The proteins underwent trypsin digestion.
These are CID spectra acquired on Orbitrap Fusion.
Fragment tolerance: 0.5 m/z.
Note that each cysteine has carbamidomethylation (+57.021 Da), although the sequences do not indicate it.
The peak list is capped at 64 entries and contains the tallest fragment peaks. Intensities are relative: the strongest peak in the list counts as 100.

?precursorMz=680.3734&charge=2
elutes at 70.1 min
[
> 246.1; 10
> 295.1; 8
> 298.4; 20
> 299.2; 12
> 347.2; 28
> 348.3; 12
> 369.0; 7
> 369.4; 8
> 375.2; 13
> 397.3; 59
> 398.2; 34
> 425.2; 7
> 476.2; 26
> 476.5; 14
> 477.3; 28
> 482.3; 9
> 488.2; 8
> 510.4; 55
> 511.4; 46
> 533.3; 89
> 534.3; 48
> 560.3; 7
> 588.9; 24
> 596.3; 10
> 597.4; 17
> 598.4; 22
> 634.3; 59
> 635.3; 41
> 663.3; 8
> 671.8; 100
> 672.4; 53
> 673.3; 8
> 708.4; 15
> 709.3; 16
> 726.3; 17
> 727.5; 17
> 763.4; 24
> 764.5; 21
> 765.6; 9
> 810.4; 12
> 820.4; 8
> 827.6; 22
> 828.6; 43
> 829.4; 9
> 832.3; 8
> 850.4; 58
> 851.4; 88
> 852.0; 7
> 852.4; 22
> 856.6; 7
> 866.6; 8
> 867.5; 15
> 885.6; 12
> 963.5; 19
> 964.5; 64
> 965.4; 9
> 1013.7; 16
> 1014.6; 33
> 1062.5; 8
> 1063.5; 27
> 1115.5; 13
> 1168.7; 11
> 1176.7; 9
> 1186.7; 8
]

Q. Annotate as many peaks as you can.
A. 246.1 -> y2, 298.4 -> b3, 347.2 -> y3, 369.4 -> a4, 397.3 -> b4, 476.2 -> y4, 482.3 -> y9++ or a5, 510.4 -> b5, 533.3 -> y5, 597.4 -> b6, 634.3 -> y6, 672.4 -> precursor-NH3++, 708.4 -> b7-H2O, 726.3 -> b7, 763.4 -> y7, 827.6 -> b8, 832.3 -> y8-H2O, 850.4 -> y8, 856.6 -> a9, 866.6 -> b9-H2O, 963.5 -> y9, 1013.7 -> b10, 1062.5 -> y10

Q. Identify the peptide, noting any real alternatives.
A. AIIVLSETGETAR - very strong, 99%